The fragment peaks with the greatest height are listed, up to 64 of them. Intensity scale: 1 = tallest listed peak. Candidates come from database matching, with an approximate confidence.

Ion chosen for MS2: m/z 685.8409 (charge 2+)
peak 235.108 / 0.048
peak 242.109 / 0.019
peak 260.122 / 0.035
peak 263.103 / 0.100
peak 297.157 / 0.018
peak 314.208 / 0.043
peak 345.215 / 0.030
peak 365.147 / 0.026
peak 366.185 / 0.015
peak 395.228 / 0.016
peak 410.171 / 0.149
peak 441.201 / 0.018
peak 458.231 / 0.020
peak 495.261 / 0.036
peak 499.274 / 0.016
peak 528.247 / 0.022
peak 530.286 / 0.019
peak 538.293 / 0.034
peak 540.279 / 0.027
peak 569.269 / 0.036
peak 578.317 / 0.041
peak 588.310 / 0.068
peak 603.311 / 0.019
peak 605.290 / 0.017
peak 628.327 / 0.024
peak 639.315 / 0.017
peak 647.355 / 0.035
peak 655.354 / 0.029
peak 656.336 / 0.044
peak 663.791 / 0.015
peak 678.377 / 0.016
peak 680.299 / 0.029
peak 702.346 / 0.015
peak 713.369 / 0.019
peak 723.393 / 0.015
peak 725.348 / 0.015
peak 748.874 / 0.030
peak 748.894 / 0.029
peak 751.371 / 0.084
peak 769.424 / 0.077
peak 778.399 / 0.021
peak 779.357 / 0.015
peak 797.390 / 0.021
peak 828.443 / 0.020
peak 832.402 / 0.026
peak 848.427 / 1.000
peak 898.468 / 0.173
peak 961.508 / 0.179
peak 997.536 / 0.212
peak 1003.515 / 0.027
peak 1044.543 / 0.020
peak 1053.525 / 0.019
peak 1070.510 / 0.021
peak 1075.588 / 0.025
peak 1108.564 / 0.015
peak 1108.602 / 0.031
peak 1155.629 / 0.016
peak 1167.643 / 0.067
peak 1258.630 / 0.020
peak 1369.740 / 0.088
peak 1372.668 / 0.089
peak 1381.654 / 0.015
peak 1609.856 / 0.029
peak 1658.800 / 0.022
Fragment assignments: y5 (588.310) | y6 (751.371) | y7 (848.427) | y8 (961.508) | y10++ (628.327) | b2 (263.103) | b3 (410.171) | a2 (235.108)
Match: DFFLPYGNIER
How sure: secure, 99%
PTMs: none
Chemical formula: C65H91N15O18
Calculated mass: 1369.6667 Da
Mass error: +0.4 ppm
Intensity explained: 47%

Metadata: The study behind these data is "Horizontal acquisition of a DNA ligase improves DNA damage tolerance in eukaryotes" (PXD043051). Organism of origin: Adineta vaga. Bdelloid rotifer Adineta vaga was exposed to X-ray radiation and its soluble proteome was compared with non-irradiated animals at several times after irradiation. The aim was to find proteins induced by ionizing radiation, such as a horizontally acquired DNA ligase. The sample: material: whole animal soluble protein extract. Peptides were generated by digestion with trypsin. Instrument for these spectra: timsTOF Pro.